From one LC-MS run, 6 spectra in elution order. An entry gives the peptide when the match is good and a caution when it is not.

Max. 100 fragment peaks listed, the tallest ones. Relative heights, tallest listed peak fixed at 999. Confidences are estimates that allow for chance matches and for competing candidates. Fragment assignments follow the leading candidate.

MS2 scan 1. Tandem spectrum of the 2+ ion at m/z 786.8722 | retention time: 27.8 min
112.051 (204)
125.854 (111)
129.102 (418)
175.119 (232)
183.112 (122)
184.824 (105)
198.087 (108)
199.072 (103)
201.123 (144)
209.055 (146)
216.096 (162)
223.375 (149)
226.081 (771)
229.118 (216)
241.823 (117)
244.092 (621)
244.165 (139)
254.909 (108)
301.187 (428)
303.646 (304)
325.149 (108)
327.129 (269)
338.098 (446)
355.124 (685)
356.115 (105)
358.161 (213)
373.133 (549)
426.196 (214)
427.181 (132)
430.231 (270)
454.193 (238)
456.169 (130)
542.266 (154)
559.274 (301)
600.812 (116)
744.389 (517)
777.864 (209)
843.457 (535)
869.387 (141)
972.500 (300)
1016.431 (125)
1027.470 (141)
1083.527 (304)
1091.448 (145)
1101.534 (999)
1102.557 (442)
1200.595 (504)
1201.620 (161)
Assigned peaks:
129.102  y1-H2O
201.123  internal-EV-CO
216.096  a2
226.081  b2-H2O
229.118  internal-EV
244.092  b2
244.165  y2
301.187  y3
355.124  b3-H2O
356.115  b3-NH3
358.161  internal-EVE
373.133  b3
430.231  y4
454.193  b4-H2O
542.266  y9-H2O 2+
559.274  y5
600.812  y10 2+
744.389  y6
777.864  parent-H2O 2+
843.457  y7
972.500  y8
1083.527  y9-H2O
1101.534  y9
1200.595  y10
Peptide matches: {"ENEVEEVK(+57.02)EEGPK": "75%"}

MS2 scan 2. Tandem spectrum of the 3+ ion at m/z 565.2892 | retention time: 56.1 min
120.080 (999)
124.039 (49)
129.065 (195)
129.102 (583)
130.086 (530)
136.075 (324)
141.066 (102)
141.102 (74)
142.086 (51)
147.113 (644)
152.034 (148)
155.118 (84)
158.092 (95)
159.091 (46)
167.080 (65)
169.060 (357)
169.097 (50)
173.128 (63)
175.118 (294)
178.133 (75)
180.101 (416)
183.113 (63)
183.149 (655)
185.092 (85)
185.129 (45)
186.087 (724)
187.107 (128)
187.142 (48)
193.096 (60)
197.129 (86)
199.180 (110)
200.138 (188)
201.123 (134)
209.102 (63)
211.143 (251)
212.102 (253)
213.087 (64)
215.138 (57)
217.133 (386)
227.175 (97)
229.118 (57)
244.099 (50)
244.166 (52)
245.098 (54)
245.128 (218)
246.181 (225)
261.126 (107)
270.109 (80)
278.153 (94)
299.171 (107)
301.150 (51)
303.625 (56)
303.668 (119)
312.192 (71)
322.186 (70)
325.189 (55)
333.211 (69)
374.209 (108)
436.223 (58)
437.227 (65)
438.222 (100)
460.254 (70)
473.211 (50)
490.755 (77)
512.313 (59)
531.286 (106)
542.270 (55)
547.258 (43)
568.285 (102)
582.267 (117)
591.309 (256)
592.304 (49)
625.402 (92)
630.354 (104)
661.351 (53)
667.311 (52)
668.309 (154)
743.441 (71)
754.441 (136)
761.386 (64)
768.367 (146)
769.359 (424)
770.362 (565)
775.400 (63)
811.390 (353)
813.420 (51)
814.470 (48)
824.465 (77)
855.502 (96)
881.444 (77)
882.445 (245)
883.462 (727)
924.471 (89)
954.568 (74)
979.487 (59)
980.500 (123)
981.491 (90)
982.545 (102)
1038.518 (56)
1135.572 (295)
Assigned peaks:
129.102  y1-H2O
130.086  y1-NH3
136.075  imm. Y
147.113  y1
158.092  a2
169.060  b2-NH3
186.087  b2
299.171  b3
325.189  internal-PNI
333.211  y2
374.209  internal-ILM(+15.99)
568.285  y10 2+
591.309  y5
811.390  y7
883.462  b8
924.471  y8
1038.518  y9
1135.572  y10
Peptide matches: {"GQILM(+15.99)PNIGYGSNK(+58.01)K": "75%"}

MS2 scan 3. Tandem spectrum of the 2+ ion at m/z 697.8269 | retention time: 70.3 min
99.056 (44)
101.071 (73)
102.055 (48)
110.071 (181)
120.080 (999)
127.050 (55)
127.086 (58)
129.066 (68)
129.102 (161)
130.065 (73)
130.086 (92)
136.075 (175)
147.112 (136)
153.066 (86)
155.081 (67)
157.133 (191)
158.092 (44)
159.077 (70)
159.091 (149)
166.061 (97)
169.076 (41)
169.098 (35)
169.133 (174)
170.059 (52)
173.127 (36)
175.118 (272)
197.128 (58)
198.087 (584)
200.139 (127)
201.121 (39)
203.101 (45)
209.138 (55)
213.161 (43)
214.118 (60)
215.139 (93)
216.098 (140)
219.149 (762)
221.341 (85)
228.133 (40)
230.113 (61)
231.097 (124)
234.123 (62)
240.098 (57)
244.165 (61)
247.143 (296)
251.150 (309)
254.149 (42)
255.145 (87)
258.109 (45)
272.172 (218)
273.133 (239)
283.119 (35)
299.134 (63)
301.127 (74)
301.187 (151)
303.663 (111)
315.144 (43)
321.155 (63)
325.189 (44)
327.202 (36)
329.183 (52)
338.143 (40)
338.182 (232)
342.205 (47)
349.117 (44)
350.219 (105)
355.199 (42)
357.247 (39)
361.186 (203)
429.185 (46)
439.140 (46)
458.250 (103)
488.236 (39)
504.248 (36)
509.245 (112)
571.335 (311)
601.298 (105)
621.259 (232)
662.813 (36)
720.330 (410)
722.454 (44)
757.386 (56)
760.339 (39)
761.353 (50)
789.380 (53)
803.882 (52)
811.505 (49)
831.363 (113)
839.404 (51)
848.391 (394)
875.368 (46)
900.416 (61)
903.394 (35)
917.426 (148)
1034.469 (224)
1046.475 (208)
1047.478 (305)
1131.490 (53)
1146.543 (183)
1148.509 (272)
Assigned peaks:
101.071  imm. Q
102.055  imm. E
120.080  imm. F
136.075  imm. Y
158.092  y1-NH3
159.091  imm. W
175.118  y1
219.149  a2
247.143  b2
321.155  y2-NH3
338.182  y2
361.186  b3
429.185  internal-NWQ
621.259  y5
720.330  y6
831.363  y7-NH3
848.391  y7
1034.469  y8
1131.490  y9-NH3
1148.509  y9
Peptide matches: {"FVNWQVD(-18.01)GEYR": "75%", "FVNWQVDGE(-18.01)YR": "10%"}
Protein's organism: Homo sapiens

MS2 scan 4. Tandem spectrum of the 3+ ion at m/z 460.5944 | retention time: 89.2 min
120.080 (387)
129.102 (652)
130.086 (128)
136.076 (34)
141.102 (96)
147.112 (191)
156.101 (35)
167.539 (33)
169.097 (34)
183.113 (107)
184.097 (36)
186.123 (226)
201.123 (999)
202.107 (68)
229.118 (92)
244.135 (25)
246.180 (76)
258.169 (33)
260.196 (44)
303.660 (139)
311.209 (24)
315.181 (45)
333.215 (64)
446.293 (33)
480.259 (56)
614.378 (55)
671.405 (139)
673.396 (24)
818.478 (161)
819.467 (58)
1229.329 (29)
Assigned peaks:
120.080  imm. F
129.102  y1-H2O
130.086  y1-NH3
141.102  internal-PA-CO
147.112  y1
169.097  internal-PA
186.123  internal-GK
201.123  a2
229.118  b2
246.180  y2
333.215  y3
446.293  y4
480.259  internal-FGKF
614.378  y6
671.405  y7
818.478  y8
Peptide matches: {"DLFGKFGPALSVK isolated at M+1": "99%"}
Explained intensity: 82% | Order not shown by the fragments: D1-L2, F3-K5, P8-A9

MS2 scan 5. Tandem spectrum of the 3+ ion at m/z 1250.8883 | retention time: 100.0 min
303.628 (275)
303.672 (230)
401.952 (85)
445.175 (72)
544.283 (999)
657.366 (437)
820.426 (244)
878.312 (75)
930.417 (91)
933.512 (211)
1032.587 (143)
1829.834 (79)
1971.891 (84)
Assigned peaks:
544.283  y5
657.366  y6
820.426  y7
933.512  y8
1032.587  y9
Peptide matches: {"QGM(+15.99)SHGELSSEAYNQVWEEC(+57.02)YSQVLYLPGQSR isolated at M+2": "20%", "QGM(+15.99)SHGELSSEAYNQVWEEC(+57.02)YSQ(+0.98)VLYLPGQSR isolated at M+1": "15%", "QGM(+15.99)SHGELSSEAYN(+0.98)QVWEEC(+57.02)YSQVLYLPGQSR isolated at M+1": "10%"}

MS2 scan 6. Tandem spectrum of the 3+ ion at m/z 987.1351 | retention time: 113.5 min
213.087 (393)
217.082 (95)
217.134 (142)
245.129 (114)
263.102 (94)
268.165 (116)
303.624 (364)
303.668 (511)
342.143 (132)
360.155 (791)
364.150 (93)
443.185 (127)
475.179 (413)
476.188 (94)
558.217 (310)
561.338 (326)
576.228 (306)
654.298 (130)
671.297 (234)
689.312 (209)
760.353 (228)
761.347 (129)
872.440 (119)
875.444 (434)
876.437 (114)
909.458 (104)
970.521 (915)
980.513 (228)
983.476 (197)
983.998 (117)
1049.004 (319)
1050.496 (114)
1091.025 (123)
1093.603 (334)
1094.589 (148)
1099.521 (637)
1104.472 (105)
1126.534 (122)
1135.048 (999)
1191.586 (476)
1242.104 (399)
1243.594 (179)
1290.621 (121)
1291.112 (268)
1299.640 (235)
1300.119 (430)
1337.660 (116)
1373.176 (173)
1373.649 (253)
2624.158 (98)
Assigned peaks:
213.087  b2
217.082  internal-DT
217.134  internal-PF-CO
245.129  internal-PF
263.102  internal-FD
342.143  b3-H2O
360.155  b3
364.150  internal-FDT
475.179  b4
558.217  b5-H2O
576.228  b5
671.297  b6-H2O
689.312  b6
760.353  b7
875.444  y15 2+
980.513  y9
983.476  y17 2+
1049.004  y18 2+
1091.025  y19-NH3 2+
1093.603  y10
1099.521  y19 2+
1126.534  y20-NH3 2+
1135.048  y20 2+
1191.586  y21 2+
1242.104  y22 2+
1290.621  y23-H2O 2+
1291.112  y23-NH3 2+
1299.640  y23 2+
1337.660  y12
1373.176  y24 2+
Peptide matches: {"DPFDTLATMTDQQREDITSSAQFALR isolated at M+2": "90%"}
Explained intensity: 66% | Protein's organism: Homo sapiens | Order not shown by the fragments: D1-P2, T10-D11, Q12-R14, E15-D16, T18-R26

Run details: The study's record names Caenorhabditis elegans and Homo sapiens. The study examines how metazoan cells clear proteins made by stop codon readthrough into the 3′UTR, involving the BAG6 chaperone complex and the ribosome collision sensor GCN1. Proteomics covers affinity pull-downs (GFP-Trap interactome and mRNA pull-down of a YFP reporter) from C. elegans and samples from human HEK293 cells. Proteolysis: trypsin. These are HCD spectra acquired on Q Exactive HF.